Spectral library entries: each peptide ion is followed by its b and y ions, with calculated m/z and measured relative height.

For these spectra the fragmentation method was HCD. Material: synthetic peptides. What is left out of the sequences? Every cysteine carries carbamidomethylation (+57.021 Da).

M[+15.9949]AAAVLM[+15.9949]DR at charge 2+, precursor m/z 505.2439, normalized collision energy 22
BEGIN PEAKS
> 175.119=4 (y1)
> 219.080=83 (b2)
> 275.636=1 (y4++)
> 290.117=54 (b3)
> 290.146=3 (y2)
> 325.171=2 (y5++)
> 360.689=1 (y6++)
> 361.154=36 (b4)
> 396.208=5 (y7++)
> 431.726=1 (y8++)
> 437.181=15 (y3)
> 460.222=27 (b5)
> 550.265=72 (y4)
> 573.307=6 (b6)
> 649.334=59 (y5)
> 720.371=100 (y6)
> 791.408=79 (y7)
> 835.369=1 (b8)
> 862.445=11 (y8)
END PEAKS

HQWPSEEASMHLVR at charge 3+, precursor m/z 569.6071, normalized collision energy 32
BEGIN PEAKS
> 175.119=40 (y1)
> 262.669=38 (y4++)
> 266.125=85 (b2)
> 274.187=29 (y2)
> 275.132=2 (b4++)
> 318.648=3 (b5++)
> 328.189=16 (y5++)
> 371.705=19 (y6++)
> 383.169=2 (b6++)
> 387.271=51 (y3)
> 407.224=26 (y7++)
> 447.691=7 (b7++)
> 452.204=60 (b3)
> 471.745=7 (y8++)
> 483.209=3 (b8++)
> 524.330=92 (y4)
> 536.266=5 (y9++)
> 549.257=4 (b4)
> 579.782=14 (y10++)
> 628.309=100 (y11++)
> 636.289=15 (b5)
> 655.371=46 (y5)
> 660.775=6 (b11++)
> 721.348=39 (y12++)
> 742.403=93 (y6)
> 765.331=31 (b6)
> 813.440=61 (y7)
> 894.374=26 (b7)
> 942.483=38 (y8)
> 965.411=7 (b8)
> 1052.443=9 (b9)
> 1071.525=20 (y9)
> 1158.557=30 (y10)
> 1183.484=5 (b10)
> 1255.610=35 (y11)
END PEAKS

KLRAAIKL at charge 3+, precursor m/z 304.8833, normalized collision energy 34
BEGIN PEAKS
> 132.102=100 (y1)
> 199.647=2 (b3++)
> 242.186=16 (b2)
> 260.197=50 (y2)
> 270.684=20 (b5++)
> 327.227=21 (b6++)
> 336.232=51 (y6++)
> 373.281=5 (y3)
> 391.274=3 (b7++)
> 392.774=50 (y7++)
> 398.287=4 (b3)
> 469.325=6 (b4)
> 540.362=57 (b5)
> 653.446=88 (b6)
> 671.456=48 (y6)
END PEAKS

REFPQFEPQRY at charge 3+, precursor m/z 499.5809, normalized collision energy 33
BEGIN PEAKS
> 182.081=5 (y1)
> 265.640=3 (b4++)
> 282.150=14 (y4++)
> 286.151=9 (b2)
> 329.669=4 (b5++)
> 338.182=12 (y2)
> 403.203=1 (b6++)
> 433.219=68 (b3)
> 466.241=40 (y3)
> 530.272=3 (b4)
> 563.294=100 (y4)
> 658.331=56 (b5)
> 692.336=16 (y5)
> 805.399=13 (b6)
> 839.405=23 (y6)
> 934.442=4 (b7)
> 967.463=1 (y7)
END PEAKS

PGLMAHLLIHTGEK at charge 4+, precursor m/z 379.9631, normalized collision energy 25
BEGIN PEAKS
> 147.113=62 (y1)
> 155.081=20 (b2)
> 217.616=19 (y4++)
> 268.166=21 (b3)
> 286.145=23 (y5++)
> 304.155=70 (b6++)
> 333.177=47 (y3)
> 342.687=10 (y6++)
> 349.870=20 (y9+++)
> 360.697=56 (b7++)
> 361.876=22 (b10+++)
> 373.549=10 (y10+++)
> 399.229=25 (y7++)
> 414.566=7 (b12+++)
> 417.229=71 (y11+++)
> 417.239=71 (b8++)
> 434.225=100 (y4)
> 454.924=7 (y12+++)
> 455.771=46 (y8++)
> 457.580=39 (b13+++)
> 470.243=38 (b5)
> 473.781=10 (b9++)
> 473.931=43 (y13+++)
> 524.301=54 (y9++)
> 559.819=36 (y10++)
> 571.283=46 (y5)
> 607.302=29 (b6)
> 625.340=81 (y11++)
> 684.367=37 (y6)
> 720.386=9 (b7)
> 797.452=28 (y7)
> 833.470=19 (b8)
> 910.536=17 (y8)
END PEAKS

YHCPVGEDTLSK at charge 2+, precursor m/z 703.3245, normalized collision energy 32
BEGIN PEAKS
> 147.113=4 (y1)
> 234.145=14 (y2)
> 301.130=100 (b2)
> 347.229=4 (y3)
> 448.277=10 (y4)
> 461.160=52 (b3)
> 473.248=1 (y9++)
> 479.690=1 (b8++)
> 530.214=2 (b9++)
> 553.263=4 (y10++)
> 563.304=7 (y5)
> 621.793=14 (y11++)
> 657.281=3 (b5)
> 692.346=2 (y6)
> 714.303=1 (b6)
> 749.368=17 (y7)
> 843.345=2 (b7)
> 848.436=5 (y8)
> 945.489=62 (y9)
> 958.372=2 (b8)
> 1059.420=3 (b9)
> 1105.519=38 (y10)
> 1172.504=2 (b10)
> 1242.578=1 (y11)
> 1259.536=1 (b11)
END PEAKS

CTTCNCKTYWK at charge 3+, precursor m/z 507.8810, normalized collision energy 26
BEGIN PEAKS
> 147.113=12 (y1)
> 262.086=15 (b2)
> 333.192=6 (y2)
> 363.133=1 (b3)
> 443.218=4 (y6++)
> 496.255=5 (y3)
> 500.239=8 (y7++)
> 513.694=1 (b8++)
> 580.255=27 (y8++)
> 595.225=2 (b9++)
> 597.303=14 (y4)
> 630.779=100 (y9++)
> 637.207=1 (b5)
> 681.302=34 (y10++)
> 688.265=3 (b10++)
> 725.398=4 (y5)
> 885.429=2 (y6)
> 999.472=4 (y7)
> 1189.443=2 (b9)
END PEAKS

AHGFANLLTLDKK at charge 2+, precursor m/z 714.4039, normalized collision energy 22
BEGIN PEAKS
> 147.113=14 (y1)
> 209.103=93 (b2)
> 266.125=17 (b3)
> 275.208=47 (y2)
> 390.235=7 (y3)
> 413.193=15 (b4)
> 484.230=10 (b5)
> 598.273=5 (b6)
> 604.366=12 (y5)
> 678.885=34 (y12++)
> 711.357=10 (b7)
> 717.451=7 (y6)
> 824.441=10 (b8)
> 925.489=7 (b9)
> 944.578=11 (y8)
> 1015.615=18 (y9)
> 1038.573=7 (b10)
> 1153.600=42 (b11)
> 1162.683=9 (y10)
> 1219.704=100 (y11)
> 1281.695=11 (b12)
END PEAKS

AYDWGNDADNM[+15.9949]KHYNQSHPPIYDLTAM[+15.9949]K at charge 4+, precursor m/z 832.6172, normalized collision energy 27
BEGIN PEAKS
> 147.113=11 (y1)
> 235.108=55 (b2)
> 294.148=15 (y2)
> 350.135=90 (b3)
> 365.185=8 (y3)
> 466.233=5 (y4)
> 534.276=5 (y9++)
> 536.214=9 (b4)
> 579.317=12 (y5)
> 582.802=100 (y10++)
> 593.235=7 (b5)
> 651.332=5 (y11++)
> 694.344=3 (y6)
> 812.375=14 (y20+++)
> 836.055=11 (y21+++)
> 857.407=6 (y7)
> 897.430=5 (y15++)
> 912.411=16 (y23+++)
> 931.418=80 (y24+++)
> 970.491=7 (y8)
> 988.428=8 (b25+++)
> 993.445=28 (y25+++)
> 1030.007=4 (y17++)
> 1031.787=33 (y26+++)
> 1067.544=11 (y9)
> 1082.432=9 (b18++)
> 1164.597=29 (y10)
END PEAKS

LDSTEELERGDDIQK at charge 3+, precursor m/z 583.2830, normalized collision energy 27
BEGIN PEAKS
> 147.113=4 (y1)
> 229.118=29 (b2)
> 275.171=2 (y2)
> 316.150=3 (b3)
> 388.255=4 (y3)
> 416.220=1 (y7++)
> 480.741=2 (y8++)
> 503.282=2 (y4)
> 537.283=3 (y9++)
> 601.804=8 (y10++)
> 666.326=20 (y11++)
> 675.331=1 (y6)
> 680.797=4 (b12++)
> 716.849=17 (y12++)
> 760.365=100 (y13++)
> 817.879=71 (y14++)
> 1245.559=2 (b11)
> 1360.586=1 (b12)
END PEAKS

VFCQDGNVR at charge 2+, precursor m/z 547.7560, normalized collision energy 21
BEGIN PEAKS
> 175.119=5 (y1)
> 247.144=39 (b2)
> 274.187=4 (y2)
> 388.230=1 (y3)
> 407.175=22 (b3)
> 424.688=100 (y7++)
> 445.252=12 (y4)
> 498.222=50 (y8++)
> 535.233=5 (b4)
> 560.279=21 (y5)
> 650.260=5 (b5)
> 688.337=36 (y6)
> 707.282=1 (b6)
> 821.325=1 (b7)
> 848.368=84 (y7)
> 920.393=2 (b8)
> 995.436=5 (y8)
END PEAKS

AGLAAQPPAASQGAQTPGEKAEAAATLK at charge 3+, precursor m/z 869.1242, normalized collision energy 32
BEGIN PEAKS
> 129.066=1 (b2)
> 147.113=3 (y1)
> 242.150=26 (b3)
> 260.197=3 (y2)
> 313.187=23 (b4)
> 361.245=5 (y3)
> 384.224=20 (b5)
> 432.282=5 (y4)
> 451.769=1 (y9++)
> 503.319=4 (y5)
> 512.283=11 (b6)
> 574.356=4 (y6)
> 593.327=5 (y12++)
> 609.336=2 (b7)
> 643.851=1 (y13++)
> 703.398=3 (y7)
> 743.399=1 (y15++)
> 771.910=2 (y16++)
> 774.436=4 (y8)
> 835.939=1 (y17++)
> 879.455=5 (y18++)
> 902.531=3 (y9)
> 914.974=3 (y19++)
> 950.492=2 (y20++)
> 951.987=1 (b21++)
> 999.019=12 (y21++)
> 1031.573=1 (y10)
> 1047.545=100 (y22++)
> 1088.595=1 (y11)
> 1111.574=1 (y23++)
> 1147.093=1 (y24++)
> 1185.647=15 (y12)
> 1191.612=1 (b14)
> 1286.695=4 (y13)
> 1414.754=2 (y14)
> 1485.791=1 (y15)
> 1542.812=3 (y16)
> 1670.871=1 (y17)
> 1757.903=1 (y18)
> 1828.940=1 (y19)
END PEAKS